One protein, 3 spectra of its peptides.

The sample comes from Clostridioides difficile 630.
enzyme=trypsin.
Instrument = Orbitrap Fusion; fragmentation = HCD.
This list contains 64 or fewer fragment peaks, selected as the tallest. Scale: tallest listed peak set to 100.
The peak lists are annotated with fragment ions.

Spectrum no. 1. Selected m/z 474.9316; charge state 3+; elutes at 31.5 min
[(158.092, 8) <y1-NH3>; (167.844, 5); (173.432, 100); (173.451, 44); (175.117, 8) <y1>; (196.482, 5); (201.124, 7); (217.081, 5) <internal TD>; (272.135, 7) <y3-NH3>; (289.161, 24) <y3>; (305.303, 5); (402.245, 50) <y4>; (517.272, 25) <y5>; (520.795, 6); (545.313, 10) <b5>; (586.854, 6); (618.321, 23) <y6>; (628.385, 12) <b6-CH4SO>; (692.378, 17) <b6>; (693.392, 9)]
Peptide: KM[+15.9949]VLGFLTDIGGR
P(correct): 99%

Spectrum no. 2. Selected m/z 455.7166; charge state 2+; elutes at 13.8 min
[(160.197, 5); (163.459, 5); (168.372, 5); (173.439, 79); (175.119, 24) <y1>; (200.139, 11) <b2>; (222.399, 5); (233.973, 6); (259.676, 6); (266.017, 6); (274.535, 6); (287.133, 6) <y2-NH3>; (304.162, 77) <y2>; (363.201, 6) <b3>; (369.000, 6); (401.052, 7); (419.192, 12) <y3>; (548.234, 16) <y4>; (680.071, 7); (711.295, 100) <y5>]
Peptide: AKYEDER
P(correct): 99%

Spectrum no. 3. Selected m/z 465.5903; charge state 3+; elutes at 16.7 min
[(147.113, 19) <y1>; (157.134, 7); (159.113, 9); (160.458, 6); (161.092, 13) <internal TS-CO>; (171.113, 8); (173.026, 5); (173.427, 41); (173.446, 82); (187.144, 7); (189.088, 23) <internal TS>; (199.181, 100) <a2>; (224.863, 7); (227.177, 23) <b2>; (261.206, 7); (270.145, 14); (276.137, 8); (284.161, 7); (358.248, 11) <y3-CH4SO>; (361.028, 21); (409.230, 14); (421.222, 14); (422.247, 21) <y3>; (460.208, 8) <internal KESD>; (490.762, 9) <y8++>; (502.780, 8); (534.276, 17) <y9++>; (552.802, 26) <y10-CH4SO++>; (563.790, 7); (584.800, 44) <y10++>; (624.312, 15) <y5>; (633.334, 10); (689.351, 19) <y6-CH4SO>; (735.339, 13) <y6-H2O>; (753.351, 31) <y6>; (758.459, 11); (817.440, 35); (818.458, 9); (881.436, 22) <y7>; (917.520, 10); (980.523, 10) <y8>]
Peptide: LITSVKESDM[+15.9949]KK
P(correct): 99%

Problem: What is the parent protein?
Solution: Phosphoenolpyruvate-protein phosphotransferase (ptsI, Q183J1).

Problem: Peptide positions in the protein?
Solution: KMVLGFLTDIGGR (173-185), AKYEDER (243-249), LITSVKESDMKK (535-546).

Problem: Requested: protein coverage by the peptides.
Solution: 32/570 residues (6%).